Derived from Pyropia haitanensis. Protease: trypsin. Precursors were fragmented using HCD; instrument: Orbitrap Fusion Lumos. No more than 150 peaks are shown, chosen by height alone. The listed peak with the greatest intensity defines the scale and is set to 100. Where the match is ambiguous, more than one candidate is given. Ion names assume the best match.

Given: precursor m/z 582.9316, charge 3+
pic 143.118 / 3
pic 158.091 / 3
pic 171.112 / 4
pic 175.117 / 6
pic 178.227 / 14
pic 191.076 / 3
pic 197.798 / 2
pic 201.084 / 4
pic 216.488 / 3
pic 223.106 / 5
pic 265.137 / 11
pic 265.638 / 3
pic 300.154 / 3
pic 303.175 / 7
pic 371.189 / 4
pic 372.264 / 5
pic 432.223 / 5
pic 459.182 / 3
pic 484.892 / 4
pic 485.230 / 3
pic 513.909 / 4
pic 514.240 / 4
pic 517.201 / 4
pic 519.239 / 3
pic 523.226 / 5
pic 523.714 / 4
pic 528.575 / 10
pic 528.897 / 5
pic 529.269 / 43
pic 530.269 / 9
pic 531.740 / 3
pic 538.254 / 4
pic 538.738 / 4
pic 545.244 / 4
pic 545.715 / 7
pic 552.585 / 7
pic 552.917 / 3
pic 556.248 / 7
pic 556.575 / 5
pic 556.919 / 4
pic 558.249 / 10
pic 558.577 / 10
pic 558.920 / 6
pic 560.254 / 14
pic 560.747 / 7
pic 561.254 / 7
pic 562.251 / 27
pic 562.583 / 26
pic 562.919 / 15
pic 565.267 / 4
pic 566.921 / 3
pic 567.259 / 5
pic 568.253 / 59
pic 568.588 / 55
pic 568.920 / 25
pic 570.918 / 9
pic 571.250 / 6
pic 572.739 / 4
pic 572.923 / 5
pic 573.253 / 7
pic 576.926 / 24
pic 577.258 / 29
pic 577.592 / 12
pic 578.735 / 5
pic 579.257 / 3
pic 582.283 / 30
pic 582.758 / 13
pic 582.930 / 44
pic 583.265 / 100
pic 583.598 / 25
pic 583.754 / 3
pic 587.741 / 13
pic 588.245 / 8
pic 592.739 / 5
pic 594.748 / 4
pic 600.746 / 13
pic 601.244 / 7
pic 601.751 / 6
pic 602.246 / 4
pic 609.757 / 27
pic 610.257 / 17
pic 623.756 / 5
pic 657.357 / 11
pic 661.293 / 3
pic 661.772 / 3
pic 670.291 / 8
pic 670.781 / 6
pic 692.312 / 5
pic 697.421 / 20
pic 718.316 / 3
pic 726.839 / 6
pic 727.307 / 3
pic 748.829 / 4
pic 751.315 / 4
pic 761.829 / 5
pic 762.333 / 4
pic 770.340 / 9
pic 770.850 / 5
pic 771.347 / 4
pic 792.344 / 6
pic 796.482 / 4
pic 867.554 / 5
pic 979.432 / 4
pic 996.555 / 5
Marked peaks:
175.117  y1
303.175  y3
432.223  y4
529.269  y5
265.137  y5^2+
657.357  y6
692.312  y12^2+
748.829  y13^2+
792.344  y14^2+
528.575  y14^3+
545.715  b9^2+
609.757  b10^2+
751.315  b13^2+
158.091  y1-NH3
979.432  y9-NH3
600.746  b10-H2O^2+
223.106  a2
576.926  prec-H2O^3+
577.258  prec-NH3^3+
582.930  prec^3+
265.638  y5^2+ isotope
530.269  y5 isotope
577.592  prec-NH3^3+ isotope
601.244  b10-H2O^2+ isotope
601.751  b10-H2O^2+ 2nd isotope
610.257  b10^2+ isotope
Candidate peptides:
* YSLHSYATEKPEGAR and a calcium ion in place of two protons (+37.947 Da), position not fixed by the fragments | 90%
Precursor neutral mass: 1745.773 Da